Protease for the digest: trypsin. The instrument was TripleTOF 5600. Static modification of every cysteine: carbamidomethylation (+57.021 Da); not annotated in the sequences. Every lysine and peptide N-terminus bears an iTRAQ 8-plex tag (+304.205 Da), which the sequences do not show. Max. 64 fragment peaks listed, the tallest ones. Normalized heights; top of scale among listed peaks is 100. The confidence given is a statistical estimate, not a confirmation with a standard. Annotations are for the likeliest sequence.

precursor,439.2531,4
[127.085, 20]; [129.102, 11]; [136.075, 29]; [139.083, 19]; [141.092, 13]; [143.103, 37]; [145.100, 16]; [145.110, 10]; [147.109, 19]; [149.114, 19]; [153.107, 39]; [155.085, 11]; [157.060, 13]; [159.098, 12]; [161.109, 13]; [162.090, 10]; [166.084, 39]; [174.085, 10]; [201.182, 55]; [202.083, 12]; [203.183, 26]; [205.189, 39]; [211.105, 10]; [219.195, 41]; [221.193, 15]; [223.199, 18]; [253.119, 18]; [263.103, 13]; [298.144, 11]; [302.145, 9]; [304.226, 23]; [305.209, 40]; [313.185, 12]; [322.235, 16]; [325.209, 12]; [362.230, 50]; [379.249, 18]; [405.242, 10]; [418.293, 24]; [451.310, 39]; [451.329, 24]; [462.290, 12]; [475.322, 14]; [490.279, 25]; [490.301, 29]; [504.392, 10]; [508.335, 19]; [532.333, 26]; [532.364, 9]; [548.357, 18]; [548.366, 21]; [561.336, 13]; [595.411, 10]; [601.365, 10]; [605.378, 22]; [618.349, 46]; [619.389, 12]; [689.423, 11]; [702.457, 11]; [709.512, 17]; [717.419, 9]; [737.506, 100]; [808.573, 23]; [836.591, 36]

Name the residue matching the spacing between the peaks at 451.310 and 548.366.
The spacing of 97.056 matches proline (P), whose residue mass is 97.053.

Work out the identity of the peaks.
362.230 -> b1, 451.310 -> y1, 462.290 -> a2, 490.301 -> b2, 548.366 -> y2, 561.336 -> b3, 618.349 -> b4, 689.423 -> a5, 702.457 -> y4, 717.419 -> b5

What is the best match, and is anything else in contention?
#1 GQAGVMGFPGPK (secure)